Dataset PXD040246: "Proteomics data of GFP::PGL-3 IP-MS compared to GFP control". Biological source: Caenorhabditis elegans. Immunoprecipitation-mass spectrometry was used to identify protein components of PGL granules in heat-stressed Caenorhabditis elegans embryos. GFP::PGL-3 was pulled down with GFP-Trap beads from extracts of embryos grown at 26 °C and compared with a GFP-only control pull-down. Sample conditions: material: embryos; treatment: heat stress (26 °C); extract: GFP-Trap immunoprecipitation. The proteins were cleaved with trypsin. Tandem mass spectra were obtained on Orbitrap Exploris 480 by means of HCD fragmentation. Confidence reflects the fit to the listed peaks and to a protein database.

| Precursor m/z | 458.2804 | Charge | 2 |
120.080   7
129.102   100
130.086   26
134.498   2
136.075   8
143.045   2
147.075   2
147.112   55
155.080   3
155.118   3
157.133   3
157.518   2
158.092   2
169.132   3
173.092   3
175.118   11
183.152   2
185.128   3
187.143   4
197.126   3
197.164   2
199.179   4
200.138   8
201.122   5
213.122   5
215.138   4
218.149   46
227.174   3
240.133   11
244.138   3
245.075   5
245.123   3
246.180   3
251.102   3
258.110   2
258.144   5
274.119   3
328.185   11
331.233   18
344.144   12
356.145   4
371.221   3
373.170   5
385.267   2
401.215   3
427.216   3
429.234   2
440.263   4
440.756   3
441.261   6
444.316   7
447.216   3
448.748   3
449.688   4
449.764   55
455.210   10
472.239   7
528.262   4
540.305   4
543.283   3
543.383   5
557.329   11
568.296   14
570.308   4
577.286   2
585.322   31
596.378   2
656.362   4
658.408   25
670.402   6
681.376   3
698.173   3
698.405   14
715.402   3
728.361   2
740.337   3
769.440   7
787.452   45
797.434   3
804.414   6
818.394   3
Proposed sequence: KEDVIIAK
ID confidence: 99%
Calculated monoisotopic mass: 914.5437 Da; Explained intensity: 77%; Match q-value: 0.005; Source protein: Protein disulfide-isomerase (pdi-3, G5ED07); Neutral mass: 914.546 Da; Stretches of unproven order: none
Peak identities: 129.102 is y1-H2O | 147.112 is y1 | 449.764 is precursor-NH3++ | 218.149 is y2 | 787.452 is y7 | 585.322 is b5 | 130.086 is y1-NH3 | 658.408 is y6 | 331.233 is y3 | 568.296 is b5-NH3 | 698.405 is b6 | 344.144 is int EDV | 557.329 is a5 | 328.185 is int DVI | 240.133 is b2-H2O | 455.210 is b4-NH3 | 200.138 is y2-H2O | 472.239 is b4 | 769.440 is b7 | 444.316 is y4 | 543.383 is y5 | 258.144 is b2 | 373.170 is b3 | 245.075 is int ED | 201.122 is y2-NH3 | 199.179 is int II-CO | 356.145 is b3-NH3 | 681.376 is b6-NH3 | 157.133 is int IA-CO | 185.128 is int IA | 227.174 is int II